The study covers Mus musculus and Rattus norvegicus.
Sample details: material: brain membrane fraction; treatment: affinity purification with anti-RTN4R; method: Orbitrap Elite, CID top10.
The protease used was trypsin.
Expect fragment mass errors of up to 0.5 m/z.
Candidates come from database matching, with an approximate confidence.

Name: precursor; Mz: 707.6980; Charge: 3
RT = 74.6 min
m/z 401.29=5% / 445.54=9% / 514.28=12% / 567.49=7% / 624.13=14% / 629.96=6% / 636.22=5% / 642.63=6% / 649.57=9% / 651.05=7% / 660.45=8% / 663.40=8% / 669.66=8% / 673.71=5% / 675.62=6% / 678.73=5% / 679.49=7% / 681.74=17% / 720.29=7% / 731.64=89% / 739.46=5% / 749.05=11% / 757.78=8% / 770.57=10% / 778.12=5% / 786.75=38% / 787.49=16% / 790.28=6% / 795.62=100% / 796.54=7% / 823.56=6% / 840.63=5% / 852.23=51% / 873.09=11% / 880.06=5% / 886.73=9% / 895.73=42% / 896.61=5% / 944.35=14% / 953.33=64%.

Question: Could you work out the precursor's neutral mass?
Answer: It is 2120.072 Da, since (m/z − 1.00728) × 3 gives that value.

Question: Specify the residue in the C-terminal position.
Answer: K, lysine.

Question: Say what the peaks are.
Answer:
* 445.54 = y7++
* 567.49 = y9++
* 624.13 = y10++
* 731.64 = y12++
* 795.62 = y13++
* 852.23 = y14++
* 895.73 = y15++
* 953.33 = y16++
* 660.45 = b6
* 886.73 = y15-H2O++
* 514.28 = b5-H2O
* 944.35 = y16-H2O++ or y16-NH3++

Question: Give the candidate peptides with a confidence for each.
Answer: DTDSLQSQIEDVRLFLNK
Confidence in the match: very strong, 99%

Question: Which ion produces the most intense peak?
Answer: The signal at m/z 795.62 corresponds to y13++, namely the last 13 residues (QSQIEDVRLFLNK), charge 2+.

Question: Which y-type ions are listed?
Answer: y7, y9, y10, y12, y13, y14, y15 and y16.

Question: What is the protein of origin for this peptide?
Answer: Microtubule-actin cross-linking factor 1, isoforms 1/2/3/4 (Macf1, Q9QXZ0, Mus musculus), residues 5115 to 5132.

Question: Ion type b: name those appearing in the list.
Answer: b6.